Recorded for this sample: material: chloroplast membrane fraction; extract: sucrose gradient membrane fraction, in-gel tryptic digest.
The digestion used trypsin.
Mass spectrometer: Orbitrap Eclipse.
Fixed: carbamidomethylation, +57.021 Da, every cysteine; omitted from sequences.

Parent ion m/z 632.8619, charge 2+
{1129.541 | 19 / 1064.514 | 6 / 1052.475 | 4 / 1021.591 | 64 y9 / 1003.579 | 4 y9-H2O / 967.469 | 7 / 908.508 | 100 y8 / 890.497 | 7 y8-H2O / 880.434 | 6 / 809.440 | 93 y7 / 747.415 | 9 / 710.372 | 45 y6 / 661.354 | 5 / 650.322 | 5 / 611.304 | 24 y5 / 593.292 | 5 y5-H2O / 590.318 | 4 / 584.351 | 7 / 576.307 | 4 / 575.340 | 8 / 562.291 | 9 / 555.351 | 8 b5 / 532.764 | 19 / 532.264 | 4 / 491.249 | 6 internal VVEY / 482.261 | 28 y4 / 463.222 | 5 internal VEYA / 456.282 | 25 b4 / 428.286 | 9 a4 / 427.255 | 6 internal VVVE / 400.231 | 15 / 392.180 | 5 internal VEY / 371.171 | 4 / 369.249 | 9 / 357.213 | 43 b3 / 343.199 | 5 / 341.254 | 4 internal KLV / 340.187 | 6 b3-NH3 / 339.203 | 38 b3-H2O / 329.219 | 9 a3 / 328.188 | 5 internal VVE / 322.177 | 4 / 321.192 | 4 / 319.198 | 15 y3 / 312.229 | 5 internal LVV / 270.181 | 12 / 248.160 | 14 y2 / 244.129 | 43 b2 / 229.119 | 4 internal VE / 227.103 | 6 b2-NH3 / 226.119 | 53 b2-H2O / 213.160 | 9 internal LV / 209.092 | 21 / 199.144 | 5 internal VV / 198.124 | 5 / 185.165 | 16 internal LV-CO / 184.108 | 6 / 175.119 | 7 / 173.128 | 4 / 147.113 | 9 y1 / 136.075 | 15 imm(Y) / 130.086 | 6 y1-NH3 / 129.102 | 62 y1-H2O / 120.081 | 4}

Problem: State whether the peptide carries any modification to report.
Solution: No, none.

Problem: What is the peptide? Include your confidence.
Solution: DKLVVVEYATK (very strong)

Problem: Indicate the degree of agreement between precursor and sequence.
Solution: Calc. m/z 632.8610, error +1.4 ppm.

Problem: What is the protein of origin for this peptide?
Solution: Thioredoxin-like protein cdsp32 (KIW84_060030, A0A9D5A4L7, Pisum sativum), residues 88 to 98.

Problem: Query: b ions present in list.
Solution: b2, b3, b4 and b5.

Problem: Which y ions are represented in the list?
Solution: y1, y2, y3, y4, y5, y6, y7, y8 and y9.